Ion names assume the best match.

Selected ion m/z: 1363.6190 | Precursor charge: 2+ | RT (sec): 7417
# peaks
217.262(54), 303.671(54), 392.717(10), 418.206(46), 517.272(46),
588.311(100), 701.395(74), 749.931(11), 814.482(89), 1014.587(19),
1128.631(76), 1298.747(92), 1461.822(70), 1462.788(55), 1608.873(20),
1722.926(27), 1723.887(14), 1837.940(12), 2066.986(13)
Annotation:
* 418.206 = y3
* 517.272 = y4
* 588.311 = y5
* 701.395 = y6
* 814.482 = y7
* 1014.587 = y9
* 1128.631 = y10
* 1298.747 = y12
* 1461.822 = y13
* 1608.873 = y14
* 1722.926 = y15
* 1837.940 = y16
* 2066.986 = y18
Match: SGDDNNGDNDNFYGINSILLAVNER (confident)
Modified residues: none; Chemical formula: C113H172N34O45; Share of listed intensity explained: 78%; Bonds covered: 13 of 24; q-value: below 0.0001; Observed mass: 2725.223 Da; Residues whose order the peaks leave open: S1-G7, D8-N9, G14-I15, S17-I18, N23-R25

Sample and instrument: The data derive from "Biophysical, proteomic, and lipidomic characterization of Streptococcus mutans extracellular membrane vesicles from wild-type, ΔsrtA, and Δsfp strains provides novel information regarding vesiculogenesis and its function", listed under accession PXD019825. Derived from Streptococcus mutans serotype C. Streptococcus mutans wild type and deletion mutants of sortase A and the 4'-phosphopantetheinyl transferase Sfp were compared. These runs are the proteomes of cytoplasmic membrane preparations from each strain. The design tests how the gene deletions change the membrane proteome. Experimental condition: material: cytoplasmic membrane; medium: Terleckyj defined medium; genotype: wild type. The peptides result from digestion with trypsin. The spectra were recorded on Q Exactive HF.